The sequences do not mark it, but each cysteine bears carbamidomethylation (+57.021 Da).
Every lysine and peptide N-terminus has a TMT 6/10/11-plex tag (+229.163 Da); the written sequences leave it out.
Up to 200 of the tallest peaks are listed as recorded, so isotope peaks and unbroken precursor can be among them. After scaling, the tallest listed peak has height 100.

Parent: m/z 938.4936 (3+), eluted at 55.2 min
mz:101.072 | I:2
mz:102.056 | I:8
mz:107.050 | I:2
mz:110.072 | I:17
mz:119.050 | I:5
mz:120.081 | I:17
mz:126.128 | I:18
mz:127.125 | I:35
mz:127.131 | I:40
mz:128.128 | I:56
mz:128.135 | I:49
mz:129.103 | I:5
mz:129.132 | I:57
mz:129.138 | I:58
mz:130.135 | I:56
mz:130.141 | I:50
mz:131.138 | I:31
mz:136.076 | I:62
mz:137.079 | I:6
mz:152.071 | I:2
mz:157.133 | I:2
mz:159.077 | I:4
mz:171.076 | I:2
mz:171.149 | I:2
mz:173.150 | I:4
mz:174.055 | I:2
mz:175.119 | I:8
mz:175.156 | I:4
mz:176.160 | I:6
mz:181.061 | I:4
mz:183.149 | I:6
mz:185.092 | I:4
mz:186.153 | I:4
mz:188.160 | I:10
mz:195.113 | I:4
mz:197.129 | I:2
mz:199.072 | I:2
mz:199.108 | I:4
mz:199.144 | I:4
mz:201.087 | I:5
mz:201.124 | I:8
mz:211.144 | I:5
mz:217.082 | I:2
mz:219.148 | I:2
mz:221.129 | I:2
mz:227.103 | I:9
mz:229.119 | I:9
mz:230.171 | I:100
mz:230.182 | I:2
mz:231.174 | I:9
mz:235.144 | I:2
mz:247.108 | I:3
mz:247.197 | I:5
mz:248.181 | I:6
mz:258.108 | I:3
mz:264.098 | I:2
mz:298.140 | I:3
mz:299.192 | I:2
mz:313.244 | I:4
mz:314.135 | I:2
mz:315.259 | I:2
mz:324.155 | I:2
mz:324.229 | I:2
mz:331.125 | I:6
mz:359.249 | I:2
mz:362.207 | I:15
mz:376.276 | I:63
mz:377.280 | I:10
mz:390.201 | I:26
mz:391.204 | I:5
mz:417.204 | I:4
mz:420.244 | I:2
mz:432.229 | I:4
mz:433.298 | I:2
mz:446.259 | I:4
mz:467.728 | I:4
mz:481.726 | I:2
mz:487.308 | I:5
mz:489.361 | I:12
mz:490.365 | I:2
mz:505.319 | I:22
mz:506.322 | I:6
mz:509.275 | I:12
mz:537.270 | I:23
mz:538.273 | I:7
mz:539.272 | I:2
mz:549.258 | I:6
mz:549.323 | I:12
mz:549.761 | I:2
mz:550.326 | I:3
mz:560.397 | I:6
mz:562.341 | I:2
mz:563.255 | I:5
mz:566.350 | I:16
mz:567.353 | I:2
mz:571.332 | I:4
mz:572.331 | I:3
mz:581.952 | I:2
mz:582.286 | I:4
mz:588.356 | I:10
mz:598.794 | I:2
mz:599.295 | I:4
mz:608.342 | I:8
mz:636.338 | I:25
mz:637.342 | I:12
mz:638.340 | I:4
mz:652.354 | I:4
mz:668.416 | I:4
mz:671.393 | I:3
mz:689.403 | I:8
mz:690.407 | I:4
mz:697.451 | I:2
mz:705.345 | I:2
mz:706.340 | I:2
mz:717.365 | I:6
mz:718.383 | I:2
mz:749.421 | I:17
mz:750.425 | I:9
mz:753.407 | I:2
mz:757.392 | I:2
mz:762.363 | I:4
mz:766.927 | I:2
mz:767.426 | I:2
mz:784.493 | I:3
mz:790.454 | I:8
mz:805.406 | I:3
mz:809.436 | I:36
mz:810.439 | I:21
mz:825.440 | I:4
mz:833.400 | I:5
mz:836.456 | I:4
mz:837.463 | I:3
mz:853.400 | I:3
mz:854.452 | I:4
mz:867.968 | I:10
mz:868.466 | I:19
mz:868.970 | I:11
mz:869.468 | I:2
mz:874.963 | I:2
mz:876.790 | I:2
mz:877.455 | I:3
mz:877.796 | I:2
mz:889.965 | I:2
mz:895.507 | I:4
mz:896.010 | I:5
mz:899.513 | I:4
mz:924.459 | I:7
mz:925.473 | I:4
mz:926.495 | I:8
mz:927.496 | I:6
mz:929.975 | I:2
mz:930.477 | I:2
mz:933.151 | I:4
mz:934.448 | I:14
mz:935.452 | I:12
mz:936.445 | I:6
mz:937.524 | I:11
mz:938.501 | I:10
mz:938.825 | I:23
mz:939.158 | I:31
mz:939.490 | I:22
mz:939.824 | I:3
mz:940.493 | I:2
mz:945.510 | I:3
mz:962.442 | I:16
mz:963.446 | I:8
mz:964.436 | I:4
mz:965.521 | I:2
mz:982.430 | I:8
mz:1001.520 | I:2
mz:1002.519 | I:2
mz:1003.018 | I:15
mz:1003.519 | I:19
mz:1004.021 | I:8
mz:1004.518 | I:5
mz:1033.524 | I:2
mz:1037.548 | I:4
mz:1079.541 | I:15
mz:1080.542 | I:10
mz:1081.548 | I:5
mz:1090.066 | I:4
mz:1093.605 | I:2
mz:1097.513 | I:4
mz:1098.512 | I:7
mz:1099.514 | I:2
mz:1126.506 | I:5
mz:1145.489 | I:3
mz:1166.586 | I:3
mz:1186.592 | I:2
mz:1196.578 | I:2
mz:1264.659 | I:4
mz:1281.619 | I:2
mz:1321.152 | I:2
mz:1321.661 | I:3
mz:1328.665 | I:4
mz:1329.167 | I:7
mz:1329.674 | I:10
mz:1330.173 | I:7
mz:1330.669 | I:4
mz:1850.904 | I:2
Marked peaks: {"376.28": "y1 +K", "566.35": "y2 +W[+3.9949]", "809.44": "y5 +GGE", "924.46": "y6 +D", "1037.55": "y7 +L", "1166.59": "y8 +E", "1281.62": "y9 +D", "867.97": "y13²⁺", "390.20": "b1 +C", "537.27": "b2 +F", "636.34": "b3 +V", "749.42": "b4 +L", "836.46": "b5 +S", "1079.54": "b7 +QD", "766.93": "b11²⁺", "945.51": "b14²⁺ +DEL", "1003.02": "b15²⁺ +D", "359.25": "y1-NH3", "549.32": "y2-NH3", "362.21": "a1", "509.28": "a2", "608.34": "a3", "331.13": "internal SQD", "101.07": "imm(Q)", "102.06": "imm(E)", "120.08": "imm(F)", "230.17": "cleaved tag", "126.13": "reporter ion", "127.13": "reporter ion", "127.13": "reporter ion", "128.13": "reporter ion", "128.14": "reporter ion", "129.13": "reporter ion", "129.14": "reporter ion", "130.14": "reporter ion", "130.14": "reporter ion", "131.14": "reporter ion", "231.17": "cleaved tag 13C", "377.28": "y1 13C", "391.20": "b1 13C", "538.27": "b2 13C", "539.27": "b2 13C2", "550.33": "y2-NH3 13C", "567.35": "y2 13C", "637.34": "b3 13C", "638.34": "b3 13C2", "750.43": "b4 13C", "767.43": "b11²⁺ 13C", "810.44": "y5 13C", "837.46": "b5 13C", "868.47": "y13²⁺ 13C", "868.97": "y13²⁺ 13C2", "869.47": "y13²⁺ 13C3", "1003.52": "b15²⁺ 13C", "1004.02": "b15²⁺ 13C2", "1004.52": "b15²⁺ 13C3", "1080.54": "b7 13C", "1081.55": "b7 13C2"}
Call: CFVLSQDLAIRDELDGGEW[+3.9949]K (0.90)
Molecular formula: C118[13C]8H199N29[15N]2O39S; Calculated monoisotopic mass: 2812.4471 Da; Precursor mass error: +4.2 ppm; Matched intensity: 59%; From protein: Integrin alpha-7 (Itga7, Q61738); Measured neutral mass: 2812.459 Da

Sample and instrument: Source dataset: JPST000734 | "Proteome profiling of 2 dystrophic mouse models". Derived from Mus musculus. Sample details: strain: C57BL/6 background; material: tibialis anterior muscle; health: mixed: healthy and Duchenne muscular dystrophy models; time: 16 weeks of age; multiplexed genotypes: wild type, mdx, mdx52 (3 mice each); fraction: IEF fraction 25. Protease: trypsin. Note that the data were acquired on Q Exactive with HCD fragmentation.